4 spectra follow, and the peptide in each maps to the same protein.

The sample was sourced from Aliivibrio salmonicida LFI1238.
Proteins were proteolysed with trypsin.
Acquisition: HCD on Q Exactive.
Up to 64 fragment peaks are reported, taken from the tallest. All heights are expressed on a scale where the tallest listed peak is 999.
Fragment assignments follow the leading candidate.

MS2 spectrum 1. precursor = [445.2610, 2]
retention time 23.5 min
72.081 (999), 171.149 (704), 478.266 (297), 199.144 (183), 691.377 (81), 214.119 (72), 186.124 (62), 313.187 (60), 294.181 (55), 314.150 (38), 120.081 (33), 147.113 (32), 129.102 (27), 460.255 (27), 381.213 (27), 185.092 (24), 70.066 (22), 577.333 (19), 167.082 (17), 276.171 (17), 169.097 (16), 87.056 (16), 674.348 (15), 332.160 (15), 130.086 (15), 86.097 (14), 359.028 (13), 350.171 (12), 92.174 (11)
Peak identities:
y1: 147.113
y2: 294.181
y3: 381.213
y4: 478.266
y5: 577.333
y6: 691.377
b2: 199.144
b3: 313.187
y1-H2O: 129.102
y1-NH3: 130.086
y2-H2O: 276.171
y4-H2O: 460.255
y6-NH3: 674.348
a2: 171.149
internal-PS-H2O: 167.082
internal-PS: 185.092
internal-VN-CO: 186.124
internal-VN: 214.119
internal-PSF-H2O: 314.150
internal-PSF: 332.160
immonium P: 70.066
immonium V: 72.081
immonium N: 87.056
immonium F: 120.081
Matches:
#1 VVNVPSFK - 99%

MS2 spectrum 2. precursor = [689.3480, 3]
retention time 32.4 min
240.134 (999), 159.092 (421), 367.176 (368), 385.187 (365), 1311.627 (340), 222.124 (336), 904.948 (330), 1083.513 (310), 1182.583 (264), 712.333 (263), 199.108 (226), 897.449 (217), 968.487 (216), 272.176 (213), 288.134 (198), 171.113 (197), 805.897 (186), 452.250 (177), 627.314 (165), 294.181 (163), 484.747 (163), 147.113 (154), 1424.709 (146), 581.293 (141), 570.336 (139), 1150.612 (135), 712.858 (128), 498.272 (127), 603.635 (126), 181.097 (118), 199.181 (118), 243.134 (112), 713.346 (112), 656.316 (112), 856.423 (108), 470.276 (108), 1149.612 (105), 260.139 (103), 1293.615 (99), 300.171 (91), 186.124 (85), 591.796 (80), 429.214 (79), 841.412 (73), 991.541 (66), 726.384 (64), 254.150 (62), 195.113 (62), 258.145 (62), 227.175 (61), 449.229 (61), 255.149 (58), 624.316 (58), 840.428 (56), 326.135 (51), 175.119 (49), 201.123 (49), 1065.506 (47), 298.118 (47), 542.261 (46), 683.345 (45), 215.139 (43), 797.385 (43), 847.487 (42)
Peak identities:
y1: 147.113
y2: 294.181
y4: 452.250
y5: 581.293
y6: 712.333
y7: 840.428
y8: 897.449
y8^2+: 449.229
y9: 968.487
y9^2+: 484.747
y10: 1083.513
y10^2+: 542.261
y11: 1182.583
y11^2+: 591.796
y12: 1311.627
y12^2+: 656.316
y13: 1424.709
y13^2+: 712.858
y14^2+: 805.897
y15^2+: 856.423
y16^2+: 904.948
y16^3+: 603.635
b2: 258.145
y10-H2O: 1065.506
y12-H2O: 1293.615
y14-NH3^2+: 797.385
b2-H2O: 240.134
b5-H2O: 624.316
parent-H2O^3+: 683.345
internal-PT-CO: 171.113
internal-PT-H2O: 181.097
internal-GK: 186.124
internal-PT: 199.108
internal-IE-CO: 215.139
internal-IE: 243.134
internal-TW-CO: 260.139
internal-WI-CO: 272.176
internal-TW: 288.134
internal-WI: 300.171
internal-PTW-H2O: 367.176
internal-PTW: 385.187
internal-WIE: 429.214
internal-PTWI: 498.272
internal-PTWIE: 627.314
internal-PTWIEV: 726.384
immonium W: 159.092
Matches:
#1 EKPTWIEVDAGKMEGTFK - 99%

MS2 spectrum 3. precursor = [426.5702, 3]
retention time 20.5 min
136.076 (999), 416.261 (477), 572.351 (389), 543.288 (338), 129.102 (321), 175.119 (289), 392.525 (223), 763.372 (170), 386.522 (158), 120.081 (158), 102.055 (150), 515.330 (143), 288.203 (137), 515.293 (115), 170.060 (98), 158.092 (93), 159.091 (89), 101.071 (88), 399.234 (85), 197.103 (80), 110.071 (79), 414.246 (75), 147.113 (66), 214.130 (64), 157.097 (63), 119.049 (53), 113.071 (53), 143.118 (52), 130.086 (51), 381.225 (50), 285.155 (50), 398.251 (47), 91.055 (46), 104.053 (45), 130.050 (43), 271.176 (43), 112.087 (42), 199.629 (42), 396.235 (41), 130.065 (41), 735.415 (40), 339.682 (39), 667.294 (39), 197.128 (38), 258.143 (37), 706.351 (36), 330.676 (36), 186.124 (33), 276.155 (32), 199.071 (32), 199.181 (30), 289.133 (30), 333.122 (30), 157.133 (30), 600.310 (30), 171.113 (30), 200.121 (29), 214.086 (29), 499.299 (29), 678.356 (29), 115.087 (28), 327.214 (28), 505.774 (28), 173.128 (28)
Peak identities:
y1: 175.119
y2: 288.203
y3: 416.261
y4: 515.330
y5: 572.351
y6: 735.415
b2: 214.130
b3: 327.214
b4: 414.246
b5: 543.288
b6: 706.351
b7: 763.372
y1-NH3: 158.092
y2-NH3: 271.176
y3-H2O: 398.251
y3-NH3: 399.234
y3-NH3^2+: 200.121
b2-NH3: 197.103
b4-H2O: 396.235
a5: 515.293
a6: 678.356
internal-GV-CO: 129.102
internal-GV: 157.097
internal-GVQ: 285.155
immonium Q: 101.071
immonium E: 102.055
immonium R-NH3: 112.087
immonium Y: 136.076
Matches:
#1 GRLSEYGVQLR - 99%

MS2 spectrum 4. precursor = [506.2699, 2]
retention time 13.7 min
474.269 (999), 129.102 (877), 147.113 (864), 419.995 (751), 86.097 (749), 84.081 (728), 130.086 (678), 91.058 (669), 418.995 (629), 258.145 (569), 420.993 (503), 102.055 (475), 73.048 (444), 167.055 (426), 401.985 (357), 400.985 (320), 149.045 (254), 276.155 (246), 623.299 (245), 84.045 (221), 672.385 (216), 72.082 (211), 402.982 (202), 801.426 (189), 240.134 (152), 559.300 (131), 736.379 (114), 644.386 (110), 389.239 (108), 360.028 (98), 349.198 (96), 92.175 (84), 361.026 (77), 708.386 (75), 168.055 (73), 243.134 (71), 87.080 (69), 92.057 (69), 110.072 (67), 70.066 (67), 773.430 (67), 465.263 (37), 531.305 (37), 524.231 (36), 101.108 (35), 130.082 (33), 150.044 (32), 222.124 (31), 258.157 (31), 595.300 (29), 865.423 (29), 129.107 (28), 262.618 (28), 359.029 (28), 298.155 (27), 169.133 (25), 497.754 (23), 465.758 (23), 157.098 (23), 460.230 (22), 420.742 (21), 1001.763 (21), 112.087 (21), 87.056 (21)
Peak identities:
y1: 147.113
y2: 276.155
y3: 389.239
y6: 708.386
b4: 524.231
b4^2+: 262.618
b5: 623.299
b6: 736.379
b7: 865.423
y1-H2O: 129.102
y1-NH3: 130.086
y2-H2O: 258.145
b4-CH4SO: 460.230
b5-CH4SO: 559.300
b6-CH4SO: 672.385
b7-CH4SO: 801.426
a5: 595.300
parent-CH4SO^2+: 474.269
parent-NH3^2+: 497.754
immonium V: 72.082
immonium E-H2O: 84.045
immonium K-NH3: 84.081
immonium L/I: 86.097
immonium K: 101.108
immonium E: 102.055
immonium R-NH3: 112.087
Matches:
#1 RM[Oxidation]YGVLEK - 99%

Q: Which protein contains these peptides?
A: Small ribosomal subunit protein uS4 (rpsD, B6EPU8).

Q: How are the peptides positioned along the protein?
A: GRLSEYGVQLR (46-56), RMYGVLEK (63-70), VVNVPSFK (129-136), EKPTWIEVDAGKMEGTFK (166-183).

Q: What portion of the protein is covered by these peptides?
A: They cover 22% of the protein, 45 of its 206 residues.